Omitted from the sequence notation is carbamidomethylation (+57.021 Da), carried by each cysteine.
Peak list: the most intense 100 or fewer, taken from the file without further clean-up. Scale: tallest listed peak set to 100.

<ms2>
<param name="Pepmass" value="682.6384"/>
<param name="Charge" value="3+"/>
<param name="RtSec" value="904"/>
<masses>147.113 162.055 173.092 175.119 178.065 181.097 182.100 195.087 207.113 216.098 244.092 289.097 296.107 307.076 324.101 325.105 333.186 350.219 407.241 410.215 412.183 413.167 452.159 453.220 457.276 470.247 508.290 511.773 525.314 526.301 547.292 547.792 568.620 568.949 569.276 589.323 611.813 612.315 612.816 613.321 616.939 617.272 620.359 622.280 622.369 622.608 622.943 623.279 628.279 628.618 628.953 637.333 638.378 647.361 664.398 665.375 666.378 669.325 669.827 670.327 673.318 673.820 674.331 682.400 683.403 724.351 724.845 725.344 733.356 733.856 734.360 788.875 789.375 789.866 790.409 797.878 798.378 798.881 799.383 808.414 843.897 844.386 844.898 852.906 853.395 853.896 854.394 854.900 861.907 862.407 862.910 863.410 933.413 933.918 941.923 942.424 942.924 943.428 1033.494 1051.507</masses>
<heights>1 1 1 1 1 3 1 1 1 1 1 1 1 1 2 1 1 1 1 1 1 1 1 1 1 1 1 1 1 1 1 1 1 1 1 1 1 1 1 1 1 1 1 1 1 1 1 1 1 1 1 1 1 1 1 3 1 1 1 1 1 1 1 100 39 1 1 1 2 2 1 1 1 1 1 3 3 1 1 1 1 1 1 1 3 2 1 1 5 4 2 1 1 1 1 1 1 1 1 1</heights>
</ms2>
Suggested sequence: YCQEQDEATQRPYTTR
Chance of being right: 99%
Mods: only the fixed ones | Calculated monoisotopic mass: 2044.8909 Da | Precursor error: +1.2 ppm | Share of listed intensity explained: 23% | Organism: Photorhabdus laumondii | Measured neutral mass: 2044.893 Da | Stretches of unproven order: T9-R11, P12-T15
Ions assigned:
  173.092 int. AT
  175.119 y1
  216.098 int. QD-28
  244.092 int. QD
  289.097 int. CQ
  296.107 a2
  324.101 b2
  325.105 b2 13C
  452.159 b3
  511.773 y8^2
  547.292 y9^2
  547.792 y9^2 13C
  611.813 y10^2
  612.315 y10^2 13C
  612.816 y10^2 13C2
  613.321 y10^2 13C3
  628.279 y15^3
  628.618 y15^3 13C
  628.953 y15^3 13C2
  637.333 y5
  669.325 y11^2
  669.827 y11^2 13C
  670.327 y11^2 13C2
  724.351 y12-18^2
  724.845 y12-17^2
  725.344 y12-17^2 13C
  733.356 y12^2
  733.856 y12^2 13C
  734.360 y12^2 13C2
  788.875 y13-18^2
  789.375 y13-18^2 13C
  789.866 y13-18^2 13C2
  797.878 y13^2
  798.378 y13^2 13C
  798.881 y13^2 13C2
  799.383 y13^2 13C3
  852.906 y14-18^2
  853.395 y14-17^2
  853.896 y14-17^2 13C
  854.394 y14-17^2 13C2
  854.900 y14-17^2 13C3
  861.907 y14^2
  862.407 y14^2 13C
  862.910 y14^2 13C2
  863.410 y14^2 13C3
  933.413 y15-17^2
  933.918 y15-17^2 13C
  941.923 y15^2
  942.424 y15^2 13C
  942.924 y15^2 13C2
  943.428 y15^2 13C3

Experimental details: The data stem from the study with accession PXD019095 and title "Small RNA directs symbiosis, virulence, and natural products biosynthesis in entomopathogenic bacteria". Biological source: Photorhabdus laumondii. Proteins were subjected to digestion with trypsin. These spectra were measured on Q Exactive.